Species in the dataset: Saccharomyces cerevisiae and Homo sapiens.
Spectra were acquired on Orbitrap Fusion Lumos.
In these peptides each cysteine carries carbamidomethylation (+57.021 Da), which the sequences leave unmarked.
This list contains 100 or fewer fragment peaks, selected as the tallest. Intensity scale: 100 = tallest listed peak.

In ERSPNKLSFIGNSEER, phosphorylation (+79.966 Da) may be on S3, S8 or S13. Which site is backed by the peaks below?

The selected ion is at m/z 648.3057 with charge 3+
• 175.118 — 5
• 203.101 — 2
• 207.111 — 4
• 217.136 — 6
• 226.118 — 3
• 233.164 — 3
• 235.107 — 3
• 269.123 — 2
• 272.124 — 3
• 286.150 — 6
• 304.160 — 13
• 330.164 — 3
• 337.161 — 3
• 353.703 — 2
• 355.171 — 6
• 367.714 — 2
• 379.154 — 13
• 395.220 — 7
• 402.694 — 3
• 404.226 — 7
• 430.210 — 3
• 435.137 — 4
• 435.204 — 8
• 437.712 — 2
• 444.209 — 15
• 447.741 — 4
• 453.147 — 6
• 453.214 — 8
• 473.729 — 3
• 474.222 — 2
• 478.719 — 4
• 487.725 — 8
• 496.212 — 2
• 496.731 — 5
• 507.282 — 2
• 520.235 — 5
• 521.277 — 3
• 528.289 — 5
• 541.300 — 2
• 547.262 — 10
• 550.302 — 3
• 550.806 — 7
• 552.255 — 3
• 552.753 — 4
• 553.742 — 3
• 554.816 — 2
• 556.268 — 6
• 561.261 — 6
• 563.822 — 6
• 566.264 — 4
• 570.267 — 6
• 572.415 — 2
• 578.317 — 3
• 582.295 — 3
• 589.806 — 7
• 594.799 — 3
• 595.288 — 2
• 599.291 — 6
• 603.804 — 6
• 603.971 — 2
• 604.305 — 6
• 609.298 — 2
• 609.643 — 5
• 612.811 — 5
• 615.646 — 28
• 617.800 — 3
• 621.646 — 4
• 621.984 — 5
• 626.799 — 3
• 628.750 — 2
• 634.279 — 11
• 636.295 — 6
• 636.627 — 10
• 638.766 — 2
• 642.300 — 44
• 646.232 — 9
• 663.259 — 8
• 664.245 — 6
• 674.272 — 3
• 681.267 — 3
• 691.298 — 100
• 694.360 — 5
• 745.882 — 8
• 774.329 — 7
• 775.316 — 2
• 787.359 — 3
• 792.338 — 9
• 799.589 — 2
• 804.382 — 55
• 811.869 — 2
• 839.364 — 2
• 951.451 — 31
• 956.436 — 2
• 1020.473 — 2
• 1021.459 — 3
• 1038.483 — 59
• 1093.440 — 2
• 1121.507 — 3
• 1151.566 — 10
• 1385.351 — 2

Supporting ion data: b6 at 792.338, y9 at 1038.483 and y10 at 1151.566. Fit: S3, not S8. When tested against y6 at 691.298, y7 at 804.382 and y9 at 1038.483, the placement at S3 holds and the placement at S13 does not. Position of the modification: S3. Written out: ERS[Phospho]PNKLSFIGNSEER.

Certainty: 99%
Marked peaks: 175.12 (y1) | 304.16 (y2) | 520.24 (y4) | 634.28 (y5) | 691.30 (y6) | 804.38 (y7) | 402.69 (y7 2+) | 951.45 (y8) | 1038.48 (y9) | 1151.57 (y10) | 745.88 (y13 2+) | 286.15 (b2) | 453.15 (b3) | 664.25 (b5) | 792.34 (b6) | 453.21 (b7 2+) | 496.73 (b8 2+) | 570.27 (b9 2+) | 674.27 (y6-NH3) | 787.36 (y7-NH3) | 1020.47 (y9-H2O) | 1021.46 (y9-NH3) | 269.12 (b2-NH3) | 355.17 (b3-H3PO4) | 435.14 (b3-H2O) | 566.26 (b5-H3PO4) | 646.23 (b5-H2O) | 694.36 (b6-H3PO4) | 774.33 (b6-H2O) | 775.32 (b6-NH3) | 404.23 (b7-H3PO4 2+) | 444.21 (b7-H2O 2+) | 447.74 (b8-H3PO4 2+) | 487.73 (b8-H2O 2+) | 1121.51 (b9-H2O) | 521.28 (b9-H3PO4 2+) | 561.26 (b9-H2O 2+) | 617.80 (b10-H2O 2+) | 811.87 (b14-NH3 2+) | 615.65 (precursor-H3PO4 3+) | 642.30 (precursor-H2O 3+) | 207.11 (internal SF-CO) | 235.11 (internal SF)